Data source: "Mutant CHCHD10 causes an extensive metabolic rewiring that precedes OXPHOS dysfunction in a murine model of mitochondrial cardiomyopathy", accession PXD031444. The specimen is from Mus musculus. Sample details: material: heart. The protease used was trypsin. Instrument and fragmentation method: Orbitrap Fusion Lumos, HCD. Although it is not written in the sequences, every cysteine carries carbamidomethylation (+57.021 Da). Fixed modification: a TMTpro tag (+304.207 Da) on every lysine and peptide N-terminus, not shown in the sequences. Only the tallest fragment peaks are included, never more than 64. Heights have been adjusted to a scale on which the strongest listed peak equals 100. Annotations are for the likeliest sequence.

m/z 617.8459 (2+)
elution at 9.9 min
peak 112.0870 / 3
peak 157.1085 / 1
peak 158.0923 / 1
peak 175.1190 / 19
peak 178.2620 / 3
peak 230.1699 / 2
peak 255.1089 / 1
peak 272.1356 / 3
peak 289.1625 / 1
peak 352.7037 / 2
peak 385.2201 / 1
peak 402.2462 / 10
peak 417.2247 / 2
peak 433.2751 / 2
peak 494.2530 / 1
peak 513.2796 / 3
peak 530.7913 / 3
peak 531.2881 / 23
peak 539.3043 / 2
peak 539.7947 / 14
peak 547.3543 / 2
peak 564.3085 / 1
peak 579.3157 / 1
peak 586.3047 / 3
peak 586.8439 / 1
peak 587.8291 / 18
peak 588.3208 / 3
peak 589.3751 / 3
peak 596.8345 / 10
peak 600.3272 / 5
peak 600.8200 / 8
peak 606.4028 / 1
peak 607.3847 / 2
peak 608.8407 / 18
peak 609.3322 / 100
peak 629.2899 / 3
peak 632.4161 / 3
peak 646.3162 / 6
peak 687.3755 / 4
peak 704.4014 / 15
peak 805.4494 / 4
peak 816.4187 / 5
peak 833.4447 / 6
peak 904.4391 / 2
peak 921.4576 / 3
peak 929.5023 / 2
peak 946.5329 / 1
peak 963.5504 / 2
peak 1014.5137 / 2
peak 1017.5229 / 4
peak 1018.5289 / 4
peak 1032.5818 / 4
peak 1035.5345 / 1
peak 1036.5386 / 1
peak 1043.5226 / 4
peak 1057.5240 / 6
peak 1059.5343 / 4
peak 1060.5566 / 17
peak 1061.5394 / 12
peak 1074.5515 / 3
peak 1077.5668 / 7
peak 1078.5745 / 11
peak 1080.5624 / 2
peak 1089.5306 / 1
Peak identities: y1 +R at 175.1190, y2 +N at 289.1625, y3 +L at 402.2462, y4 +E at 531.2881, y5 +D at 646.3162, b1 +Q at 433.2751, b2 +R at 589.3751, b3 +D at 704.4014, b4 +E at 833.4447, b4^2 at 417.2247, b5 +L at 946.5329, b6^2 +N at 530.7913, y1-18 at 157.1085, y1-17 at 158.0923, y2-17 at 272.1356, y3-17 at 385.2201, y4-18 at 513.2796, y5-17 at 629.2899, b3-17 at 687.3755, b4-17 at 816.4187, b5-17 at 929.5023, a4 at 805.4494, parent-18^2 at 608.8407, parent-17^2 at 609.3322, immonium R-17 at 112.0870
Interpretation: QRDELNR, probability 0.99
Formula: C44[13C]7H88N16[15N]2O17; Calculated mass: 1233.6750 Da; Precursor error: +1.8 ppm; Share of listed intensity explained: 58%; Bond coverage: 6 of 6; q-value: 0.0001; Source protein: Platelet-activating factor acetylhydrolase IB subunit beta (Pafah1b1, P63005); Order taken from the database: none